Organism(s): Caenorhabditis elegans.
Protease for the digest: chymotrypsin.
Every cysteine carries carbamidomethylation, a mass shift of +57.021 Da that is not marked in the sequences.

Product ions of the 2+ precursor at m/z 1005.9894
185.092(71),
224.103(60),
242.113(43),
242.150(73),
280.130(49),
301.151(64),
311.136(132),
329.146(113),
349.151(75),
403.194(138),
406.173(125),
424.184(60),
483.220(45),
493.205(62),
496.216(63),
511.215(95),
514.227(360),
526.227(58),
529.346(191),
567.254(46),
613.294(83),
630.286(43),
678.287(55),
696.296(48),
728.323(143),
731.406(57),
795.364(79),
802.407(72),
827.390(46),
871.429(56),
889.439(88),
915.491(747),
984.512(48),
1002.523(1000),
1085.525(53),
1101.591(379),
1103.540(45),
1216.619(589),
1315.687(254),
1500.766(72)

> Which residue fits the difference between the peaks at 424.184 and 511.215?
gap=87.031; residue=serine (S); residue mass=87.032

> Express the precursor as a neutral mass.
The neutral mass is 2009.964 Da, from (m/z − 1.00728) × 2.

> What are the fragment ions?
1002.523 y9
915.491 y8
1216.619 y11
1101.591 y10
514.227 int PSGSGQ
1315.687 y12
529.346 y4
406.173 b5-H2O
329.146 int PSGS
511.215 b6
795.364 b9
349.151 b4-H2O
242.150 y2-H2O
1500.766 y14
185.092 int PS
493.205 b6-H2O
224.103 int PSG-H2O
424.184 b5
731.406 y6
678.287 b8-H2O
280.130 b3
984.512 y9-H2O
696.296 b8
483.220 a6
242.113 int PSG

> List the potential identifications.
- (-17.03)-QAPSGSGQVDVSPSSDRLQL: 0.99

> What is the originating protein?
Probable aconitate hydratase, mitochondrial (aco-2, P34455), residues 542 to 561.

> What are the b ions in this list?
b3, b5, b6, b8 and b9.

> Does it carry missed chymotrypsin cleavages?
Yes, 1: after L18.